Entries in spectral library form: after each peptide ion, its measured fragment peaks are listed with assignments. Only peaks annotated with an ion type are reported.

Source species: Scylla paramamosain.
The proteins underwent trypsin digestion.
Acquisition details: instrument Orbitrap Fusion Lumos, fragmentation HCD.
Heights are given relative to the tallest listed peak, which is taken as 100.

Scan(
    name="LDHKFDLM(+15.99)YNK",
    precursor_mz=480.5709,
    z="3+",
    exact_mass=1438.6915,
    mz_values=np.array([120.08, 110.07, 129.10, 261.16, 147.11, 136.08, 366.18, 782.35, 130.09, 201.12, 554.24, 348.17, 641.33, 756.36, 229.12, 667.32, 581.27, 799.37, 376.15, 391.20, 424.19]),
    intensity_values=np.array([100.0, 51.6, 51.5, 49.0, 45.4, 40.5, 36.8, 36.2, 32.4, 26.6, 17.6, 14.9, 14.0, 13.6, 12.1, 12.0, 7.3, 7.1, 6.4, 5.6, 5.5]),
    ann=["immonium F", "immonium H", "y1-H2O", "y2", "y1", "immonium Y", "b3", "y6-NH3", "y1-NH3", "a2", "y4-NH3", "b3-H2O", "b5", "b6", "b2", "y5-NH3", "b9-H2O++", "y6", "internal-DLM(+15.99)", "internal-KFD", "internal-LM(+15.99)Y"]
)
Confidence: confident, 98%

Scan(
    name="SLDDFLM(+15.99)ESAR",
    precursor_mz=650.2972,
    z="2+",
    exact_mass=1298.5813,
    mz_values=np.array([173.13, 1035.47, 120.08, 658.35, 805.42, 175.12, 920.45, 201.12, 545.27, 609.27, 462.23, 333.19, 722.35, 1099.47, 378.13, 869.42, 158.09, 316.15, 102.06, 183.11, 246.16, 445.21, 229.13, 431.18, 984.45, 316.16, 112.09]),
    intensity_values=np.array([100.0, 57.8, 40.9, 31.2, 30.7, 26.3, 25.2, 21.8, 21.2, 11.6, 11.2, 10.7, 8.5, 7.2, 6.2, 5.2, 5.2, 3.9, 3.7, 3.4, 3.4, 3.2, 3.0, 3.0, 2.8, 2.6, 2.5]),
    ann=["a2", "y9-CH4SO", "immonium F", "y6-CH4SO", "y7-CH4SO", "y1", "y8-CH4SO", "b2", "y5-CH4SO", "y5", "y4", "y3", "y6", "y9", "internal-DDF", "y7", "y1-NH3", "b3", "immonium E", "b2-H2O", "y2", "y4-NH3", "y2-NH3", "b4", "y8", "y3-NH3", "immonium R-NH3"]
)
Confidence: confident, 99%

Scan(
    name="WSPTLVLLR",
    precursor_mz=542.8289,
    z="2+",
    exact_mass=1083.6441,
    mz_values=np.array([811.54, 714.49, 613.44, 159.09, 175.12, 500.36, 898.57, 171.11, 401.29, 312.19, 199.11, 181.10, 411.26, 294.18, 246.12, 288.20, 271.18, 406.27, 215.14, 384.26, 793.53, 185.09, 274.12, 158.09, 197.13, 213.16, 199.18, 187.14, 314.21, 227.18, 167.08, 185.16, 794.51, 696.48, 524.34]),
    intensity_values=np.array([100.0, 72.6, 52.6, 44.3, 35.7, 35.5, 27.0, 16.2, 14.7, 12.1, 11.9, 10.0, 9.5, 8.5, 8.0, 7.9, 7.8, 7.6, 6.6, 6.4, 6.1, 5.9, 5.4, 5.3, 5.2, 5.1, 4.7, 4.3, 4.0, 4.0, 4.0, 3.9, 3.6, 3.5, 3.5]),
    ann=["y7", "y6", "y5", "immonium W", "y1", "y4", "y8", "internal-PT-CO", "y3", "internal-PTL", "internal-PT", "internal-PT-H2O", "internal-PTLV", "internal-PTL-H2O", "a2", "y2", "y2-NH3", "y7++", "internal-TL", "y3-NH3", "y7-H2O", "internal-SP", "b2", "y1-NH3", "internal-TL-H2O", "internal-LV", "internal-LL-CO", "internal-TL-CO", "internal-TLV", "internal-LL", "internal-SP-H2O", "internal-LV-CO", "y7-NH3", "y6-H2O", "internal-PTLVL"]
)
Confidence: confident, 99%

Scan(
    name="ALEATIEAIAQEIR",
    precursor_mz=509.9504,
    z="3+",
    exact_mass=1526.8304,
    mz_values=np.array([616.34, 157.13, 545.30, 800.46, 288.20, 729.42, 175.12, 929.50, 185.13, 468.24, 417.25, 314.17, 243.13, 284.12, 187.14, 528.28, 102.06, 329.15, 215.14, 486.26, 183.08, 385.21, 201.09, 581.33, 415.22, 271.18, 200.10, 197.13, 710.37, 158.09, 173.09, 302.13, 911.50, 1042.59, 599.31, 155.08, 728.38, 264.15, 442.23, 781.41, 527.29, 258.11, 101.07, 458.26, 399.24, 240.10, 296.16, 357.21]),
    intensity_values=np.array([100.0, 45.6, 37.9, 34.8, 34.5, 29.7, 26.9, 25.0, 22.9, 17.6, 17.4, 17.3, 13.3, 12.6, 11.6, 11.2, 10.2, 10.0, 9.7, 9.3, 8.2, 8.0, 8.0, 7.7, 7.7, 7.7, 7.5, 7.2, 6.3, 6.1, 5.9, 5.8, 5.5, 5.4, 5.2, 4.7, 3.9, 3.9, 3.7, 3.7, 3.6, 3.5, 3.5, 3.3, 3.1, 3.1, 3.0, 2.7]),
    ann=["y5", "a2", "y4", "y7", "y2", "y6", "y1", "y8", "b2", "b5-H2O", "y3", "b3", "internal-LE", "internal-EAT-H2O", "internal-TI-CO", "y4-NH3", "immonium E", "internal-AQE", "internal-TI", "b5", "internal-EA-H2O", "b4", "internal-EA", "b6-H2O", "internal-LEAT", "y2-NH3", "internal-AQ", "internal-TI-H2O", "b7-H2O", "y1-NH3", "internal-AT", "internal-EAT", "y8-H2O", "y9", "y5-NH3", "internal-AT-H2O", "b7", "y4-H2O++", "internal-IAQE", "b8-H2O", "y4-H2O", "internal-QE", "immonium Q", "a5", "y3-H2O", "internal-QE-H2O", "b3-H2O", "a4"]
)
Confidence: confident, 99%

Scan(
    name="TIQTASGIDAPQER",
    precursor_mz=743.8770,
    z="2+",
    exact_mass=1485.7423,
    mz_values=np.array([600.31, 187.14, 972.47, 529.27, 1043.51, 1144.56, 715.34, 175.12, 512.25, 885.44, 212.10, 101.07, 226.12, 215.14, 355.16, 230.11, 583.28, 1272.62, 283.14, 828.42, 343.20, 1255.59, 158.09, 304.16, 373.17, 325.19, 415.19, 627.81, 242.15, 426.20, 1126.55, 426.23, 202.12, 1254.61, 698.31, 582.30, 287.14, 1025.50, 173.09, 198.12, 954.46, 141.10, 112.09, 240.10, 284.12, 258.11, 169.10, 301.15, 432.22]),
    intensity_values=np.array([100.0, 52.8, 29.8, 24.1, 23.2, 23.0, 22.7, 22.3, 20.0, 16.7, 14.4, 13.4, 11.5, 9.0, 8.0, 7.5, 7.4, 6.2, 5.0, 4.9, 4.6, 4.2, 4.1, 3.5, 3.5, 3.2, 3.1, 3.0, 3.0, 3.0, 2.9, 2.8, 2.7, 2.6, 2.5, 2.2, 2.2, 2.1, 1.9, 1.9, 1.9, 1.8, 1.7, 1.7, 1.7, 1.6, 1.6, 1.6, 1.5]),
    ann=["y5", "a2", "y9", "y4", "y10", "y11", "y6", "y1", "y4-NH3", "y8", "internal-QT-H2O", "immonium Q", "internal-PQ", "b2", "internal-PQE", "internal-QT", "y5-NH3", "y12", "internal-QTA-H2O", "y7", "b3", "y12-NH3", "y1-NH3", "y2", "internal-SGID", "b3-H2O", "y3-NH3", "y12-H2O++", "internal-IQ", "internal-APQE", "y11-H2O", "b4-H2O", "internal-QT-CO", "y12-H2O", "y6-NH3", "y5-H2O", "y2-NH3", "y10-H2O", "internal-TA", "internal-PQ-CO", "y9-H2O", "internal-AP-CO", "immonium R-NH3", "internal-QE-H2O", "internal-DAP", "internal-QE", "internal-AP", "internal-QTA", "y3"]
)
Confidence: confident, 99%